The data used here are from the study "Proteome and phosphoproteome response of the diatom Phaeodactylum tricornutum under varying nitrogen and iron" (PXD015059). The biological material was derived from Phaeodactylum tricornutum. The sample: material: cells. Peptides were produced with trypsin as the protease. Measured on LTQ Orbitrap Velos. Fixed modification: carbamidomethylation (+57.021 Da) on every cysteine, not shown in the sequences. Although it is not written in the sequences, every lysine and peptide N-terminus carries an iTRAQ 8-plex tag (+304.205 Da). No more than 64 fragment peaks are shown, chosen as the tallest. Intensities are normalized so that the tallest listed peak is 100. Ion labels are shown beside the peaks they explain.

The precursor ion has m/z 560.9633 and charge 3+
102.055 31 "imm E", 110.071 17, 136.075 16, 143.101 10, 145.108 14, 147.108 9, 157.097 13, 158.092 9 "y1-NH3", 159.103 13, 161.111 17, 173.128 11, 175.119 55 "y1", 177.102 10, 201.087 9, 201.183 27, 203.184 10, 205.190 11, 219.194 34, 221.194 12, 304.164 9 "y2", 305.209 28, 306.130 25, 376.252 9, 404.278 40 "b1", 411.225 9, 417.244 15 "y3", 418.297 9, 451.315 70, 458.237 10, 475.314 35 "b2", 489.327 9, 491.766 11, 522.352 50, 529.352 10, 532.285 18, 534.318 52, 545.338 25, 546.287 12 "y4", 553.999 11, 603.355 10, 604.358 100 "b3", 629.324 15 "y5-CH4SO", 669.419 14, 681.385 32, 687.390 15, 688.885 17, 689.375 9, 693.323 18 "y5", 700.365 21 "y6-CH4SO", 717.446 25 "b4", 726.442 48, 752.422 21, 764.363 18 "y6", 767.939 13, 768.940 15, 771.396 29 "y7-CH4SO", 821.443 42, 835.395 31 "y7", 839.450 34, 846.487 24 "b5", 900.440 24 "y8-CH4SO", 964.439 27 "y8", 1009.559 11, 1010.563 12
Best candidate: VAEIEAAM(ox)ELER (confidence 0.99)
Mods: oxidation on M8; Elemental formula: C64[13C]7H121N18[15N]O25S; Calculated mass: 1679.8707 Da; Mass error: -1.6 ppm; Explained intensity: 38%; Bond coverage: 11 of 11; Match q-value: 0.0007; From protein: Phenylalanine--tRNA ligase alpha subunit (PTTT1_LOCUS4558, A0A8J9S2H4); Organism: Phaeodactylum tricornutum; Precursor neutral mass: 1679.868 Da; Order not fixed by the main ion series: none